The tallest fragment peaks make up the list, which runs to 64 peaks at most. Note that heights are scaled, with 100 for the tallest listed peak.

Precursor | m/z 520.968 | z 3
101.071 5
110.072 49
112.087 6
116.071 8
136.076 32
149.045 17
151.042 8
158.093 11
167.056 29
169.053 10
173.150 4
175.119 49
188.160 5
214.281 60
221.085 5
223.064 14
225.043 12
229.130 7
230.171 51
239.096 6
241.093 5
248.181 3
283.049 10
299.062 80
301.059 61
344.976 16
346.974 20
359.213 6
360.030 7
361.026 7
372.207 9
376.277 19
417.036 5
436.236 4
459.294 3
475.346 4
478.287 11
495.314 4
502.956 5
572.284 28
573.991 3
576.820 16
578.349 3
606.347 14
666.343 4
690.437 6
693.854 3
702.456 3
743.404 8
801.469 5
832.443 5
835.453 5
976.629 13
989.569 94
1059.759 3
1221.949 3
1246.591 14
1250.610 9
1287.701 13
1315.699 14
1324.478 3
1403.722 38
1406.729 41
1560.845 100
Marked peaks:
376.277  y1 +K(+229.16)
475.346  y2 +V
690.437  y4 +NT
478.287  b2 +(+229.16)-FT
606.347  b3 +Q
743.404  b4 +H
372.207  b4++
436.236  b5++ +Q
801.469  y5-NH3
578.349  a3
101.071  Imm-Q
110.072  Imm-H
230.171  intact tag
Leading candidate: (+229.16)-FTQHQNTVK(+229.16)
Estimated confidence: probable, 90%
Modified residues: a TMT 6/10/11-plex tag on the N-terminus and a TMT 6/10/11-plex tag on K9 | Chemical formula: C64[13C]8H115N17[15N]2O19 | Explained intensity: 17% | Backbone bonds with an ion: 6 of 8 | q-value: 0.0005 | Source protein: Golgin subfamily A member 4 (GOLGA4, Q13439) | Location: 1453-1461 | Species: Homo sapiens | Measured neutral mass: 1559.882 Da | Residues whose order the peaks leave open: F1-T2, N6-T7

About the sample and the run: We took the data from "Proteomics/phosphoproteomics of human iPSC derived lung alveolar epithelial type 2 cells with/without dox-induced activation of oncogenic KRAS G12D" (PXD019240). Taxonomy: Homo sapiens. Conditions of this sample: strain: iPSC line with NKX2-1 GFP and SFTPC tdTomato reporters; material: iPSC-derived alveolar epithelial type 2 cells; genotype: doxycycline-inducible KRAS G12D in AAVS1; extract: whole proteome; tmt mix: doxycycline vs vehicle. Enzyme: trypsin. Spectra from Q Exactive HF-X. Note that fragments of known charge are reported as if singly charged.